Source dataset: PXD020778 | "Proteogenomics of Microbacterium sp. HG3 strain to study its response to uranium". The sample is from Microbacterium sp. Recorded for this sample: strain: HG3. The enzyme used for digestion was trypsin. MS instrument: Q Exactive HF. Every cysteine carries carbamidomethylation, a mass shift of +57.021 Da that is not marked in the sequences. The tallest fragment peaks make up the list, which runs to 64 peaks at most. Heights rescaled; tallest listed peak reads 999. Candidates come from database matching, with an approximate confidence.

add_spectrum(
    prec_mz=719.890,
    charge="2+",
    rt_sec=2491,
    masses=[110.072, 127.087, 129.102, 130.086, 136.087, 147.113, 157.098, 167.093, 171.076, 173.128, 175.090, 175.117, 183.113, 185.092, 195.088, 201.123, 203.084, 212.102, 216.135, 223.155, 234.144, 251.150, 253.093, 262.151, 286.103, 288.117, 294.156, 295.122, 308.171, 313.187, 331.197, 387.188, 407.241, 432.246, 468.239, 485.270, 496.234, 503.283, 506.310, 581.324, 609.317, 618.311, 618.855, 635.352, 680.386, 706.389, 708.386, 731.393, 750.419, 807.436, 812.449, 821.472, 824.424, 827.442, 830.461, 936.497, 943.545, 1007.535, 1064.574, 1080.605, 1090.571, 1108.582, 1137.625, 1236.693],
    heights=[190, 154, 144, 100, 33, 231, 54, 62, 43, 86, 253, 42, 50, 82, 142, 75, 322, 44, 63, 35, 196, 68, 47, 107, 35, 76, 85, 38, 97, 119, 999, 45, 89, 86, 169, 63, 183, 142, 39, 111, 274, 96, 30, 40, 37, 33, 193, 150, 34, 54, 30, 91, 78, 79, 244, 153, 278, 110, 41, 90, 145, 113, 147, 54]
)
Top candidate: AMVGHLVLDATPSK (prob. 99%)
Intensity explained: 84% | Measured neutral mass: 1437.765 Da | Residues the ladder does not order: A1-M2
Labelled peaks: 110.072 Imm-H; 129.102 y1-H2O; 130.086 y1-NH3; 147.113 y1; 157.098 int VG; 167.093 int GH-CO; 175.090 a2; 185.092 int PS; 195.088 int GH; 203.084 b2; 216.135 y2-H2O; 223.155 int HL-CO; 234.144 y2; 251.150 int HL; 288.117 int DAT; 294.156 int VGH; 308.171 int GHL; 313.187 y3-H2O; 331.197 y3; 407.241 int VGHL; 432.246 y4; 468.239 a5; 485.270 y5-H2O; 496.234 b5; 503.283 y5; 581.324 a6; 609.317 b6; 618.311 y6; 618.855 y12^2+; 680.386 a7; 708.386 b7; 731.393 y7; 812.449 y8-H2O; 821.472 b8; 830.461 y8; 936.497 b9; 943.545 y9; 1007.535 b10; 1080.605 y10; 1090.571 b11-H2O; 1108.582 b11; 1137.625 y11; 1236.693 y12